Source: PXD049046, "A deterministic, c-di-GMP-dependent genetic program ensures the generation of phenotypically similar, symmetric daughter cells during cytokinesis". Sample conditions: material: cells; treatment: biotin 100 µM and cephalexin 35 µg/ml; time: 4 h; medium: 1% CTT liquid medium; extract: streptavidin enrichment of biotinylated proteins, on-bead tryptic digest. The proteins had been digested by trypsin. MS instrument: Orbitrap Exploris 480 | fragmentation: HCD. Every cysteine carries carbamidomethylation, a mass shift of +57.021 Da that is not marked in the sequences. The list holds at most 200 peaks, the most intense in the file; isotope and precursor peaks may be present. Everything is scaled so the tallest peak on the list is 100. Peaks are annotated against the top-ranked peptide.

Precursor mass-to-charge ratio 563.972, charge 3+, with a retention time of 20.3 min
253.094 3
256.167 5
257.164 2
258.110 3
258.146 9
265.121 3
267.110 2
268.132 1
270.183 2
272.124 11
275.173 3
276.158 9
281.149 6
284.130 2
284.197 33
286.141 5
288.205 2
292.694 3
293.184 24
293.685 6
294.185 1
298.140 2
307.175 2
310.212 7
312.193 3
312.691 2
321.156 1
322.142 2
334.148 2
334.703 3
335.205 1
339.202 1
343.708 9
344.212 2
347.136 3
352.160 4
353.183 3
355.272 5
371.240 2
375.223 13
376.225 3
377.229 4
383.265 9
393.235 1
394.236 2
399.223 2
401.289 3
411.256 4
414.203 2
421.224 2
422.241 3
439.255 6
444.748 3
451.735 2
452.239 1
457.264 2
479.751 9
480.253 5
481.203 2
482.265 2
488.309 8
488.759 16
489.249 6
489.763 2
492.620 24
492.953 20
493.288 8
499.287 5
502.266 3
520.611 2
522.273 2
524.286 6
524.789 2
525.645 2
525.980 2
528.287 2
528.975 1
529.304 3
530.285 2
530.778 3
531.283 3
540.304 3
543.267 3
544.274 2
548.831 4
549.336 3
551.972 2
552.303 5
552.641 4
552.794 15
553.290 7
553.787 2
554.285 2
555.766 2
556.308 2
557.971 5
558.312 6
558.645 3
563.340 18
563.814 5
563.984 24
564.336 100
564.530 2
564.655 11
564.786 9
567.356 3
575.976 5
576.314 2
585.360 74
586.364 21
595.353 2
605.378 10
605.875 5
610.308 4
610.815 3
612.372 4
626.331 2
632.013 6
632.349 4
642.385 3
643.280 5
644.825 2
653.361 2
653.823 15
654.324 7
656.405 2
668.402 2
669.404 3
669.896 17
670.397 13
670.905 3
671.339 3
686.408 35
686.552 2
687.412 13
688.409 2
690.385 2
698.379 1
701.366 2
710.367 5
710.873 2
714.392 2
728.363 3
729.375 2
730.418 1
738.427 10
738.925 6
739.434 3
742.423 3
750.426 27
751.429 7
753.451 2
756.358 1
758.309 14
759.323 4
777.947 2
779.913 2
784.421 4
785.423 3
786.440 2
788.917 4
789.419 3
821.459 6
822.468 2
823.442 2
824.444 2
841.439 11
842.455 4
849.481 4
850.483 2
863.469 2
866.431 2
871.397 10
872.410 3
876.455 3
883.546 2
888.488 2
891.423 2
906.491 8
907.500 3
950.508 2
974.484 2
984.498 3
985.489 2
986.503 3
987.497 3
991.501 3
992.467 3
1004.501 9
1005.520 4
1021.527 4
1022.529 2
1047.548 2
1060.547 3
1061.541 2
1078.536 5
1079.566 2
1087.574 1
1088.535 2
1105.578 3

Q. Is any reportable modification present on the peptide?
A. Nope.

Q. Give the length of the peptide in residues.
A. Length: 15 residues.

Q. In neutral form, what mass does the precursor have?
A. The expression (m/z − 1.00728) × 3 evaluates to 1688.894 Da.

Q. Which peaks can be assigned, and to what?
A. 258.146 -> y2-H2O | 276.158 -> y2 | 286.141 -> int. LGD | 293.184 -> y5 2+ | 293.685 -> y5 2+ isotope | 294.185 -> y5 2+ 2nd isotope | 310.212 -> int. PLV | 312.193 -> int. TPL | 322.142 -> int. GYT | 334.703 -> y6-H2O 2+ | 335.205 -> y6-H2O 2+ isotope | 343.708 -> y6 2+ | 344.212 -> y6 2+ isotope | 375.223 -> y3 | 376.225 -> y3 isotope | 421.224 -> b8 2+ | 439.255 -> int. PLVE | 444.748 -> y8-H2O 2+ | 482.265 -> b4-NH3 | 488.309 -> y4 | 499.287 -> b4 | 502.266 -> y9-H2O 2+ | 530.778 -> y10-H2O 2+ | 531.283 -> y10-H2O 2+ isotope | 557.971 -> prec-H2O 3+ | 567.356 -> y5-H2O | 585.360 -> y5 | 586.364 -> y5 isotope | 595.353 -> b5-NH3 | 612.372 -> b5 | 668.402 -> y6-H2O | 686.408 -> y6 | 687.412 -> y6 isotope | 688.409 -> y6 2nd isotope | 779.913 -> y14-H2O 2+ | 784.421 -> b7 | 785.423 -> b7 isotope | 788.917 -> y14 2+ | 789.419 -> y14 2+ isotope | 823.442 -> b8-H2O | 824.444 -> b8-H2O isotope | 841.439 -> b8 | 849.481 -> y7 | 850.483 -> y7 isotope | 888.488 -> y8-H2O | 906.491 -> y8 | 907.500 -> y8 isotope | 986.503 -> b9-H2O | 1004.501 -> b9 | 1021.527 -> y9 | 1022.529 -> y9 isotope | 1078.536 -> y10 | 1088.535 -> b10-NH3

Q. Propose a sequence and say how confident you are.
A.
1) LKEQLGDGYTPLVEK 99%

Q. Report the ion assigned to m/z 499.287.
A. m/z 499.287 is due to b4, that is, the first 4 residues (LKEQ), charge 1+.

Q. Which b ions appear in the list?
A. b4, b5, b7, b8 and b9.

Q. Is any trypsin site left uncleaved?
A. 1, on the C-terminal side of K2.

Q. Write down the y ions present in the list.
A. y2, y3, y4, y5, y6, y7, y8, y9, y10 and y14.